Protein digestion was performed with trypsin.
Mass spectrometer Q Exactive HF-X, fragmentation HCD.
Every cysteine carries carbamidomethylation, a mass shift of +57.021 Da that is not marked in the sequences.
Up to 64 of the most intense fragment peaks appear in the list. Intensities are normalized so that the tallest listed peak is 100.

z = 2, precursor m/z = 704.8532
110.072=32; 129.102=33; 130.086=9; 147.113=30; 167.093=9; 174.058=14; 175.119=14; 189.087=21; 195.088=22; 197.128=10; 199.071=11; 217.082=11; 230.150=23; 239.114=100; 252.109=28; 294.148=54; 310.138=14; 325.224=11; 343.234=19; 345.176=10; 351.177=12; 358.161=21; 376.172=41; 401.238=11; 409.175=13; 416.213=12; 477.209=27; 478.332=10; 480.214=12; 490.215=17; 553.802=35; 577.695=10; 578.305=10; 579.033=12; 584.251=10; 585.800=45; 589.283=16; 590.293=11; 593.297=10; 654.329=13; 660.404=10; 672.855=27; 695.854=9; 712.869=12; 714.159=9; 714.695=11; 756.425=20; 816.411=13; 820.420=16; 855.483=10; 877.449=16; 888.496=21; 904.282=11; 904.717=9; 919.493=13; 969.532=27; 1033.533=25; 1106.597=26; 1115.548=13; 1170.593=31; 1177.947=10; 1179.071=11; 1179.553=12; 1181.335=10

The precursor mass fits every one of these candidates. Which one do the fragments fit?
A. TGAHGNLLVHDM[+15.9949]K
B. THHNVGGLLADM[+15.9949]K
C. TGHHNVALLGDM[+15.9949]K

The peptide is THHNVGGLLADM[+15.9949]K (B). b and y ions that find a matching peak: 6 for A, 17 for B and 5 for C.

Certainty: 0.99
Identified fragments: immonium H = 110.072 | y1-H2O = 129.102 | y1-NH3 = 130.086 | y1 = 147.113 | y2-CH4SO = 230.150 | b2 = 239.114 | int(HN) = 252.109 | y2 = 294.148 | y6-NH3++ = 345.176 | int(HNV) = 351.177 | b3-H2O = 358.161 | b3 = 376.172 | y3 = 409.175 | y4-CH4SO = 416.213 | y4 = 480.214 | b4 = 490.215 | y11-CH4SO++ = 553.802 | y11++ = 585.800 | b5 = 589.283 | y5 = 593.297 | y12++ = 654.329 | parent-CH4SO++ = 672.855 | parent-H2O++ = 695.854 | y8-CH4SO = 756.425 | b8 = 816.411 | y8 = 820.420 | y9 = 919.493 | y10-CH4SO = 969.532 | y10 = 1033.533 | y11-CH4SO = 1106.597 | b11 = 1115.548 | y11 = 1170.593